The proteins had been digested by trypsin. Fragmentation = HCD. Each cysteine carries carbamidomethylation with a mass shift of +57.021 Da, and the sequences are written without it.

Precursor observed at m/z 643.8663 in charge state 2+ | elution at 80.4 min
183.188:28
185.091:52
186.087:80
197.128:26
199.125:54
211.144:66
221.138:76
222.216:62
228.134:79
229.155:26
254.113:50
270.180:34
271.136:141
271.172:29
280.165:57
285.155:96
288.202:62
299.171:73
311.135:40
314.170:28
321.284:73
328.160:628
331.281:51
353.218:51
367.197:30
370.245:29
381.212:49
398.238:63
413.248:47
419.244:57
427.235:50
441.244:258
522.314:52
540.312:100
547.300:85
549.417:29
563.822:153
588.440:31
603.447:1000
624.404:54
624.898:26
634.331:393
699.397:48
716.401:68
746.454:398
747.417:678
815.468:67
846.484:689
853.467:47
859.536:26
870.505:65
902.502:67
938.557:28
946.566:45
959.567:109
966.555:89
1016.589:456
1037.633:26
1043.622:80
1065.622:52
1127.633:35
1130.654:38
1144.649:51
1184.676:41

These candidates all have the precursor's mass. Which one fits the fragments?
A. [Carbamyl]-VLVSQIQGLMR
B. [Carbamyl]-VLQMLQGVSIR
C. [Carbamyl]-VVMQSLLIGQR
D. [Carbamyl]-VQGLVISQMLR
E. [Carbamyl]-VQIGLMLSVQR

D, [Carbamyl]-VQGLVISQMLR. Totals of matched b and y ions: 2 for A, 2 for B, 1 for C, 13 for D and 5 for E.

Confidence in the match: 99%
Explained peaks: {"186.087": "internal-QG", "254.113": "b2-NH3", "270.180": "internal-GLV", "271.136": "b2", "271.172": "y2-NH3", "288.202": "y2", "299.171": "internal-QGL", "311.135": "b3-NH3", "328.160": "b3", "398.238": "internal-QGLV", "413.248": "a4", "419.244": "y3", "441.244": "b4", "540.312": "b5", "547.300": "y4", "563.822": "y10-H2O^2", "634.331": "y5", "747.417": "y6", "846.484": "y7", "959.567": "y8", "1016.589": "y9", "1144.649": "y10"}